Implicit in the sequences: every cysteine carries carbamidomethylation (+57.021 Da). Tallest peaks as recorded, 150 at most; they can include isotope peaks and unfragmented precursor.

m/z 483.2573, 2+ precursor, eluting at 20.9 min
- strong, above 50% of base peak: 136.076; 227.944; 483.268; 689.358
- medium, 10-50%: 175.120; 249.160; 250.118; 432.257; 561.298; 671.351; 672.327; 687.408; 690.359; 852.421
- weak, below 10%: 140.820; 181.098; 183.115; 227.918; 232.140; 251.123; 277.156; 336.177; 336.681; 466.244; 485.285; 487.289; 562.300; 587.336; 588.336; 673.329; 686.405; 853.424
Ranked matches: {"LYQESGIR": "99%"}
Chemical formula: C42H68N12O14
Calculated monoisotopic mass: 964.4978 Da
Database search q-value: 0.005
Order not shown by the fragments: S5-I7
Fragment matches: 136.076 -> imm(Y) | 175.120 -> y1 | 249.160 -> a2 | 277.156 -> b2 | 336.177 -> y6-H2O 2+ | 336.681 -> y6-H2O 2+ iso1 | 432.257 -> y4 | 561.298 -> y5 | 562.300 -> y5 iso1 | 671.351 -> y6-H2O | 672.327 -> y6-NH3 | 673.329 -> y6-NH3 iso1 | 689.358 -> y6 | 690.359 -> y6 iso1 | 852.421 -> y7 | 853.424 -> y7 iso1

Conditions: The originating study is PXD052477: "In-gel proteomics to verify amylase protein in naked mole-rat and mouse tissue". Species listed for the study: Mus musculus and Heterocephalus glaber. Sample conditions: extract: in-gel tryptic digest. The protease used was trypsin. The peptide ions were fragmented by HCD; the mass spectrometer was Orbitrap Exploris 480.